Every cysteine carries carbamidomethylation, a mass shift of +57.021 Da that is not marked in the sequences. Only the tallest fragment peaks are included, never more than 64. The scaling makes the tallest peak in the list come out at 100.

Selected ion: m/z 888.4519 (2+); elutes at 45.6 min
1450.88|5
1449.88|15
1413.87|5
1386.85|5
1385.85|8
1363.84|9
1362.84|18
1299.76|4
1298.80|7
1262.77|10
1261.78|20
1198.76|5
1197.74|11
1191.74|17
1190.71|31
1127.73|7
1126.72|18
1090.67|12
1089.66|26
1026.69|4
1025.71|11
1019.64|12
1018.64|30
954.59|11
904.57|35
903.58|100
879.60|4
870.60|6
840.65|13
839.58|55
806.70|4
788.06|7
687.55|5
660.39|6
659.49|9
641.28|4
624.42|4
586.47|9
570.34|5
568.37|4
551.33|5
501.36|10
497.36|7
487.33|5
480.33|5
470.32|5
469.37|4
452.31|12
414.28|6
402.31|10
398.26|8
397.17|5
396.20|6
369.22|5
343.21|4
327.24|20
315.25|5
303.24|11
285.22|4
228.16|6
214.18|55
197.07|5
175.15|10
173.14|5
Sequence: VNLSTATADPM[Oxidation]GTVVQR
Conf.: 99%
Mods: oxidation on M11; Chemical formula: C73H126N22O27S; Theoretical neutral mass: 1774.8883 Da; Precursor error: +0.5 ppm; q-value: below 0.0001; Species: Toxoplasma gondii; Stretches of unproven order: V1-N2, G12-T13
Fragment ions: y1 (175.15) | b2-NH3 (197.07) | b2 (214.18) | y2-H2O (285.22) | y2 (303.24) | b3 (327.24) | b4-H2O (396.20) | y3 (402.31) | b4 (414.28) | y8++ (452.31) | a5 (487.33) | b5-H2O (497.36) | y4 (501.36) | b6-H2O (568.37) | b6 (586.47) | y6 (659.49) | b7 (687.55) | y7 (806.70) | parent-H2O++ (879.60) | y8 (903.58) | y8 isotope (904.57) | y9 (1018.64) | y9 isotope (1019.64) | y10 (1089.66) | y10 isotope (1090.67) | y11 (1190.71) | y11 isotope (1191.74) | y12 (1261.78) | y12 isotope (1262.77) | y13 (1362.84) | y13 isotope (1363.84) | y14 (1449.88) | y14 isotope (1450.88)

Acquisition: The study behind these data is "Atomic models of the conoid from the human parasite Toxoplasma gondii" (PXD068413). Organism: Toxoplasma gondii. enzyme=trypsin. Instrument used: Orbitrap Eclipse. MS2 resolution: low (0.5 m/z tolerance).